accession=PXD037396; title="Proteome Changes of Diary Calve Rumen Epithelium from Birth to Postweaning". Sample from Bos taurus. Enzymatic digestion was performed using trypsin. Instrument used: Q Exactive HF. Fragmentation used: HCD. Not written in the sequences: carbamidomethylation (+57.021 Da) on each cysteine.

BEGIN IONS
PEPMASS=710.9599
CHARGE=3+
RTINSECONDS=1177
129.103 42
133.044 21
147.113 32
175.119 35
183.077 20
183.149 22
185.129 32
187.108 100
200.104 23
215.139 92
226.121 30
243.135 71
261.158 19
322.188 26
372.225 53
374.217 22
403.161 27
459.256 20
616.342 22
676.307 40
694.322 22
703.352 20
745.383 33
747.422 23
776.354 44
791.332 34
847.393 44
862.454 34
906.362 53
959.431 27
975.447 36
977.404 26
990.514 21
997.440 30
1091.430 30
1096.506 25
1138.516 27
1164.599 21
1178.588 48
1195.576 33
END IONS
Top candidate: LECYSCVQNADDGCSPQK [confident]
Modifications: only the fixed ones | Monoisotopic mass: 2129.8452 Da | Mass error: +5.9 ppm | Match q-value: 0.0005 | From protein: Ly6/PLAUR domain-containing protein 3 (LYPD3, F1MHK5) | Taxon: Bos taurus | Peptide ends: one end was not made by the enzyme | Order not fixed by the main ion series: L1-E2, Y4-Q8, G13-C14, P16-Q17
Assigned peaks:
215.14 a2
243.14 b2
372.23 y3
906.36 y8
129.10 y1-18
676.31 y6
791.33 y7
147.11 y1
1091.43 y10
403.16 b3
977.40 y9
133.04 imm. C(cam)
459.26 y4